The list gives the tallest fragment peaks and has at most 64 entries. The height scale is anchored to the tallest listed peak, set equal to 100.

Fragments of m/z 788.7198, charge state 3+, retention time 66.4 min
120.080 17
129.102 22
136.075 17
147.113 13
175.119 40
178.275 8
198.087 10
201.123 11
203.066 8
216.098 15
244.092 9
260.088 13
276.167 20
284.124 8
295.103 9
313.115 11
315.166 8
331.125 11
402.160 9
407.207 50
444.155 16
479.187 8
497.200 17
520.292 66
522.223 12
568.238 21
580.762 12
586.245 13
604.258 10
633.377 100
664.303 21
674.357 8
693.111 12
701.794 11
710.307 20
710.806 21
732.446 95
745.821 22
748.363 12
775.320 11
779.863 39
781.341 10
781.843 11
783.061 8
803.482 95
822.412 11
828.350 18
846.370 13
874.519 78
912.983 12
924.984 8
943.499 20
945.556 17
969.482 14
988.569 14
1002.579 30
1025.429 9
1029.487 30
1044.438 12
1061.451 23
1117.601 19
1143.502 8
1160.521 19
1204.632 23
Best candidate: EGGSTTAGNASQVSDGAAAVILMSR[+14.0157]
Estimated confidence: 80%
Competing matches: another sequence or form (prob. 20%)
Neutral mass: 2363.138 Da
Peak annotations:
y2 +SR[+14.0157] 276.167
y3 +M 407.207
y4 +L 520.292
y5 +I 633.377
y6 +V 732.446
y7 +A 803.482
y8 +A 874.519
y9 +A 945.556
y10 +G 1002.579
y11 +D 1117.601
y12 +S 1204.632
b3 +EGG 244.092
b4 +S 331.125
b7 +TTA 604.258
b9 +GN 775.320
b12 +ASQ 1061.451
b13 +V 1160.521
b4-H2O 313.115
b7-H2O 586.245
b10-H2O 828.350
b13-NH3 1143.502
a3 216.098
int. SD 203.066
int. SDG 260.088
int. SQV 315.166

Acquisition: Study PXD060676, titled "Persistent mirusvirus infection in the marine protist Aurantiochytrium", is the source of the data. The digesting enzyme was trypsin. Fragmentation was carried out by HCD, with Orbitrap Fusion Lumos as the instrument.